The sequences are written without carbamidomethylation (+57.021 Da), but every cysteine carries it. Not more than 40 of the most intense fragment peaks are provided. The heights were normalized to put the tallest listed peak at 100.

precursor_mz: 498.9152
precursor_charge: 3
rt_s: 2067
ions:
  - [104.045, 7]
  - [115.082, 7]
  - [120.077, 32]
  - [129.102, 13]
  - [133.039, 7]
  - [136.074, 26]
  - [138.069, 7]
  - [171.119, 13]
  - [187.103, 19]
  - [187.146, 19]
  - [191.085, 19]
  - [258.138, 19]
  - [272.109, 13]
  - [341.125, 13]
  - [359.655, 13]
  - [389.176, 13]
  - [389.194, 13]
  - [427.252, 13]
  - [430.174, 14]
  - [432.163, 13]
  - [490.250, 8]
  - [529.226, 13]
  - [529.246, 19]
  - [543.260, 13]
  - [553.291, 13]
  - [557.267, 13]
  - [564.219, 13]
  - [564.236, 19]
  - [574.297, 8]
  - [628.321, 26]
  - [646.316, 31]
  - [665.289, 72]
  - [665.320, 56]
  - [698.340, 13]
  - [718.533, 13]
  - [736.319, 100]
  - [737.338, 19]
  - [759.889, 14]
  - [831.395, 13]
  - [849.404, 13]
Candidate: MSAVVSALATCQEK
ID confidence: 0.90
Next best: n/a
Modified residues: only the fixed ones | Precursor error: +1.3 ppm | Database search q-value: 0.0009
Explained peaks: y4 (564.24) | y5 (665.29) | y6 (736.32) | y7 (849.40) | b4 (389.18) | b7 (646.32) | y1-H2O (129.10) | y2-H2O (258.14) | y6-H2O²⁺ (359.66) | y7-H2O (831.40) | b3-H2O (272.11) | b6-H2O (557.27) | b7-H2O (628.32) | a2 (191.09) | int(VS) (187.10) | C(cam) immonium (133.04)

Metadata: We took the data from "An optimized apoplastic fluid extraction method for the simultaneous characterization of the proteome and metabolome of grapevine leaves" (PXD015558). Sample: Vitis vinifera. Sample conditions: material: leaf apoplastic fluid; extract: apoplastic proteins, methanol/ammonium acetate precipitated, in-gel trypsin digest. Digestion of the proteins employed trypsin. The mass spectrometer was TripleTOF 6600.